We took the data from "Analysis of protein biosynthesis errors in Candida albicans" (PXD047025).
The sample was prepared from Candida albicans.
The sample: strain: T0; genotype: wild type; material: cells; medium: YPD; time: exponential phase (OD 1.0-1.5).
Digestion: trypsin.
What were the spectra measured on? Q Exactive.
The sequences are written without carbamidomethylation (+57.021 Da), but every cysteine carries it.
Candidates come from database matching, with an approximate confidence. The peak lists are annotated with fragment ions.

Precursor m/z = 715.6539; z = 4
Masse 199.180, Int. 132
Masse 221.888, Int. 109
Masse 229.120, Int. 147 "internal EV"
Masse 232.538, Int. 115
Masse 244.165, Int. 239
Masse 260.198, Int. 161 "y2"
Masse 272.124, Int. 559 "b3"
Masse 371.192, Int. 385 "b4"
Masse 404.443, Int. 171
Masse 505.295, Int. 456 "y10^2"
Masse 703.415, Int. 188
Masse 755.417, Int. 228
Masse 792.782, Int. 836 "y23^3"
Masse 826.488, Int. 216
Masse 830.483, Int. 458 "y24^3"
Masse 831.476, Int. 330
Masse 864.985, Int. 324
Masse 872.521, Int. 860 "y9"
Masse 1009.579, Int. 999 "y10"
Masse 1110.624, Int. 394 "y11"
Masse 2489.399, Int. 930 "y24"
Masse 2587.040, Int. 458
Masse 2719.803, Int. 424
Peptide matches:
#1 AAEVLLDNNAKDVIAIVTHGILSGNAIK	0.90
PTMs: none
Calculated mass: 2858.5866 Da
Precursor error: -0.0 ppm
Explained intensity: 68%
Cleavages seen: 7 of 27
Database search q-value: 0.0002
Protein match: Ribose-phosphate pyrophosphokinase 1 (PRS1, P46585)
Protein positions: 234-261
Protein's organism: Candida albicans
Neutral mass: 2858.586 Da
Residues whose order the peaks leave open: A1-E3, L6-V17, G20-A26, I27-K28